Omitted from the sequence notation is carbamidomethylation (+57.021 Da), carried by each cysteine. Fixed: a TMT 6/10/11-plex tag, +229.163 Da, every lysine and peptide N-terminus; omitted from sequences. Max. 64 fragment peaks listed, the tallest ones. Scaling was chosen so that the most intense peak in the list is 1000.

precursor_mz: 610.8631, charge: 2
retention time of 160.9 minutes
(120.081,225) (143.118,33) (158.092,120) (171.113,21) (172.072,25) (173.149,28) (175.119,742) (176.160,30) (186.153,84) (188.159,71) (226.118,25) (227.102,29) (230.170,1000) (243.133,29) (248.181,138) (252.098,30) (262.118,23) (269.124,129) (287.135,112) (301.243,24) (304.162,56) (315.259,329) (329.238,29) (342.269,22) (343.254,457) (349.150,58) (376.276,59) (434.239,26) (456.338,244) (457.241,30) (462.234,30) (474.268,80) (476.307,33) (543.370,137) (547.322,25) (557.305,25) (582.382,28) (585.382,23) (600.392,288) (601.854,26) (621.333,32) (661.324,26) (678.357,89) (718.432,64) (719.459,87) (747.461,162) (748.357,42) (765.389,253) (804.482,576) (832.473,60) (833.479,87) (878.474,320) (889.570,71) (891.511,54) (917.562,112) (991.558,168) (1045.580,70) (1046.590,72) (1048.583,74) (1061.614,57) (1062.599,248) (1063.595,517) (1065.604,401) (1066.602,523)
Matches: {"LLSGFGLER": 0.99}
Elemental formula: C53[13C]4H94N13[15N]O15
Monoisotopic mass: 1219.7128 Da
Backbone bonds with an ion: 8 of 8
Protein match: Tensin-1 (TNS1, Q9HBL0)
Position in protein: 568-576
Organism: Homo sapiens
Neutral mass: 1219.712 Da
Order taken from the database: none
Assigned peaks: 230.170 (whole tag) | 175.119 (y1) | 804.482 (b6) | 343.254 (b1) | 315.259 (a1) | 878.474 (y8) | 600.392 (b4) | 765.389 (y7) | 456.338 (b2) | 120.081 (immonium F) | 747.461 (b5) | 543.370 (b3) | 158.092 (y1-NH3) | 917.562 (b7) | 287.135 (y2-NH3) | 678.357 (y6) | 474.268 (y4) | 889.570 (a7) | 349.150 (int. SGFG) | 304.162 (y2) | 748.357 (y7-NH3) | 143.118 (int. GL-CO) | 621.333 (y5) | 457.241 (y4-NH3) | 243.133 (int. LE) | 582.382 (b4-H2O) | 661.324 (y6-NH3) | 601.854 (parent-H2O++) | 262.118 (int. GFG) | 171.113 (int. GL)

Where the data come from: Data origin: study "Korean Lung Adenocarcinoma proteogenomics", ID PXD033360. The biological material was derived from Homo sapiens. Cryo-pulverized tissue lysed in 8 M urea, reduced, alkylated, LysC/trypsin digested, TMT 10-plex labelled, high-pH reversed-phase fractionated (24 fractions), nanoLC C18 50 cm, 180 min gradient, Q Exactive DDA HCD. The sample: material: lung tissue; clinical group: never-smoker lung adenocarcinoma without EGFR or ALK alteration; extract: tryptic peptides, high-pH reversed-phase fraction, global proteome; fraction: 22. The sample was digested using trypsin. MS instrument: Q Exactive | fragmentation: HCD.